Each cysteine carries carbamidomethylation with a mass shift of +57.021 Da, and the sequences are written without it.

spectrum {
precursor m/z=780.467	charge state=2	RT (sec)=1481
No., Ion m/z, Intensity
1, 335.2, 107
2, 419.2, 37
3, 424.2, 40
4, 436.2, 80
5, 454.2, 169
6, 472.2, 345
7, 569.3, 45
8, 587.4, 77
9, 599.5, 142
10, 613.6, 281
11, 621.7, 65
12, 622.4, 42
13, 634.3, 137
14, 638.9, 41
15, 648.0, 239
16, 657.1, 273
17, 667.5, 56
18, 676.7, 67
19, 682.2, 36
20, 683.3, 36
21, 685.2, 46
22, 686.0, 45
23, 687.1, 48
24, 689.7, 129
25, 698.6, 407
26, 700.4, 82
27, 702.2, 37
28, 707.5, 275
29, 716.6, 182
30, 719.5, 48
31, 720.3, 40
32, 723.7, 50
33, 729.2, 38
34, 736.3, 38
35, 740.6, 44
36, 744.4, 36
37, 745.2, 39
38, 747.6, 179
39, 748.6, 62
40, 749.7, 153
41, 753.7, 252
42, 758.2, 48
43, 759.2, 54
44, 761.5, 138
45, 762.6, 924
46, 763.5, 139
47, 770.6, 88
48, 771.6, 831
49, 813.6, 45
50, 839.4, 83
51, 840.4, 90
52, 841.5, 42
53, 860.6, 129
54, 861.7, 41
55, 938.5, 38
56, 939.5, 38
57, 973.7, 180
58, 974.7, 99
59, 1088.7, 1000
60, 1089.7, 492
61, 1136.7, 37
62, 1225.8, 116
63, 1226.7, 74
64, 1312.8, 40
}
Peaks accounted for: 335.2 y3+ +STK, 472.2 y4+ +H, 587.4 y5+ +D, 700.4 y6+ +L, 1136.7 y10+, 424.2 b4+, 634.3 b6+ +PL, 747.6 b7+ +I, 860.6 b8+ +I, 973.7 b9+ +L, 1088.7 b10+ +D, 1225.8 b11+ +H, 613.6 b11++, 1312.8 b12+ +S, 657.1 b12++, 707.5 b13++ +T, 454.2 y4-H2O+, 683.3 y6-NH3+, 698.6 b13-H2O++, 719.5 a7+, 771.6 precursor-H2O++, 748.6 b7+ iso1, 861.7 b8+ iso1, 974.7 b9+ iso1, 1089.7 b10+ iso1, 1226.7 b11+ iso1
Plausible peptides:
1. LGPRPLIILDHSTK (prob. 99%)
Chemical formula: C71H122N20O19; Explained intensity: 60%; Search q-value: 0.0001; Source protein: AB hydrolase-1 domain-containing protein (Tb07.15M23.630, Q57Y49); Species: Trypanosoma brucei; Observed mass: 1558.919 Da; Order taken from the database: L1-R4, P5-L6

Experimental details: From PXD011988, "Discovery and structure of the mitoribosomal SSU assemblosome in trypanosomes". In terms of species, the sample is from Trypanosoma brucei brucei TREU927. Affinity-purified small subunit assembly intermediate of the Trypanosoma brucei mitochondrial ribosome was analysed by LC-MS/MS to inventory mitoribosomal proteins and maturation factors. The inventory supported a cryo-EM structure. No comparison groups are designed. Sample details: strain: TREU927; material: affinity-purified mitoribosomal small subunit assembly intermediate. Cleaved with trypsin. Data acquired on LTQ Orbitrap Elite. Low-resolution MS/MS; allow 0.5 m/z on fragment masses.